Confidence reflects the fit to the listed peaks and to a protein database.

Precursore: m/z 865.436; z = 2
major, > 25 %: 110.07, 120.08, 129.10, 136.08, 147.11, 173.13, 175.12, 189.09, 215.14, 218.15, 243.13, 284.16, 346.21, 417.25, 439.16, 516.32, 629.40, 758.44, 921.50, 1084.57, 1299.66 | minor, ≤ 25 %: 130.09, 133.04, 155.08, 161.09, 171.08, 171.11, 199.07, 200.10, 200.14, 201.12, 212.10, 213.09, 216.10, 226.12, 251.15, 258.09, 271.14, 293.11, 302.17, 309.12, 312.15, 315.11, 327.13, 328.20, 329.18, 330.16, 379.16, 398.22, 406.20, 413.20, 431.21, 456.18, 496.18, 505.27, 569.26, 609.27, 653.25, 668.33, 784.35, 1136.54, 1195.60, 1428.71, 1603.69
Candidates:
  TSIESQYYELVAQAK: 0.99
Mods: none; Theoretical neutral mass: 1728.8570 Da; Observed mass: 1728.857 Da; Order taken from the database: T1-S2, S5-Q6
Assignments:
129.10,y1-H2O
130.09,y1-NH3
136.08,immonium Y
147.11,y1
161.09,a2
171.08,b2-H2O
171.11,int. VA
189.09,b2
200.10,int. AQ
200.14,y2-H2O
201.12,y2-NH3
215.14,int. IE-CO
216.10,int. SQ
218.15,y2
243.13,int. IE
271.14,int. AQA
284.16,b3-H2O
293.11,int. YE
302.17,b3
312.15,int. SIE-H2O
327.13,int. YY
328.20,y3-H2O
329.18,y3-NH3
330.16,int. SIE
346.21,y3
379.16,int. SQY
406.20,int. YEL
417.25,y4
431.21,b4
456.18,int. YYE
505.27,int. YELV
516.32,y5
569.26,int. YYEL
629.40,y6
758.44,y7
921.50,y8
1084.57,y9
1195.60,y10-NH3
1299.66,y11
1428.71,y12

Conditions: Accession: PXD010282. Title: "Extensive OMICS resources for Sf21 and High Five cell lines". Organisms in this study: Spodoptera frugiperda and Trichoplusia ni. Proteolytic enzyme: trypsin. Charge deconvolution was applied to those fragments whose charge was readable.